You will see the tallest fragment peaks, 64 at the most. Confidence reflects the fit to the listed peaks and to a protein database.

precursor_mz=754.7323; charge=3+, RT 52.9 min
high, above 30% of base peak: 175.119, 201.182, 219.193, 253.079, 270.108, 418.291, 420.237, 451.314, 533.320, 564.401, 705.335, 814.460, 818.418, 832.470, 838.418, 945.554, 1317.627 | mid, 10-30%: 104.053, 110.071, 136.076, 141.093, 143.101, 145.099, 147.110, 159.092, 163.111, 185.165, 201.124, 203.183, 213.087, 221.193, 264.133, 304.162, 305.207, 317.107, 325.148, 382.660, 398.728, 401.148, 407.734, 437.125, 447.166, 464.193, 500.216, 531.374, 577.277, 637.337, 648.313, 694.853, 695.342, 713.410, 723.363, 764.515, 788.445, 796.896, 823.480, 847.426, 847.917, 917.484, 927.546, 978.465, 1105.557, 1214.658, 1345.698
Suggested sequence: (+304.21)-DLPTTLPDGMVIGAIC(+57.02)ER
Probability: 0.99
Calculated mass: 2261.1702 Da; Matched intensity: 50%; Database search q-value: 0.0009; Source protein: hydroxymethylbilane synthase (C7M84_011160, A0A3R7PLQ6); Organism: Penaeus vannamei
Fragment annotation: y1 175.119; y2 304.162; y3 464.193; y4 577.277; y5 648.313; y6 705.335; y7 818.418; y8 917.484; y10 1105.557; y12 1317.627; b1 420.237; b2 533.320; b5 832.470; b6 945.554; b9 1214.658; b10 1345.698; y3-NH3 447.166; b4-H2O 713.410; b5-H2O 814.460; b6-H2O 927.546; internal PD 213.087; internal PDG 270.108; internal PDGM 401.148; internal PDGMV 500.216; immonium M 104.053

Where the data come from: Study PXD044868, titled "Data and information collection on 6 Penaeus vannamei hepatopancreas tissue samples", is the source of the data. The sample originates from Penaeus vannamei. Sample conditions: material: hepatopancreas; treatment: white spot syndrome virus infection; time: 12 h post infection. Enzymatic digestion was performed using trypsin. The mass spectrometer used for acquisition was Q Exactive HF.